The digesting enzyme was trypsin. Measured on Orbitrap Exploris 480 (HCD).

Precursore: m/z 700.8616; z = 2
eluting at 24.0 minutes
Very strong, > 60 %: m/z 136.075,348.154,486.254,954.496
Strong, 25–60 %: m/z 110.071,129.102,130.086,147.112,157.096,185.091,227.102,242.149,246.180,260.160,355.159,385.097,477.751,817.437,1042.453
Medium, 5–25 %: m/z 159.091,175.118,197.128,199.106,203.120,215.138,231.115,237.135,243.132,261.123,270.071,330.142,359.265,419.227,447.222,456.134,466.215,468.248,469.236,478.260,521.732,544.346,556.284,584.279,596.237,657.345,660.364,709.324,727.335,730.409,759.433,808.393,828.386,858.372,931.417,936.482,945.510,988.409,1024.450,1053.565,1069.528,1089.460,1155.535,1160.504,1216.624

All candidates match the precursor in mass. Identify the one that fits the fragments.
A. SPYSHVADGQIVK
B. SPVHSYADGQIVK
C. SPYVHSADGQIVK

Choose C, SPYVHSADGQIVK.

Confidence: confident
Identified fragments: 147.11 (y1) | 246.18 (y2) | 359.27 (y3) | 544.35 (y5) | 730.41 (y7) | 817.44 (y8) | 954.50 (y9) | 477.75 (y9++) | 1053.57 (y10) | 1216.62 (y11) | 657.35 (y12++) | 185.09 (b2) | 348.15 (b3) | 447.22 (b4) | 584.28 (b5) | 1042.45 (b10) | 521.73 (b10++) | 1155.54 (b11) | 129.10 (y1-H2O) | 130.09 (y1-NH3) | 936.48 (y9-H2O) | 469.24 (y9-NH3++) | 330.14 (b3-H2O) | 1024.45 (b10-H2O) | 157.10 (a2) | 419.23 (a4) | 556.28 (a5) | 237.14 (int. VH) | 242.15 (int. QI) | 261.12 (int. PY) | 110.07 (imm. H) | 136.08 (imm. Y)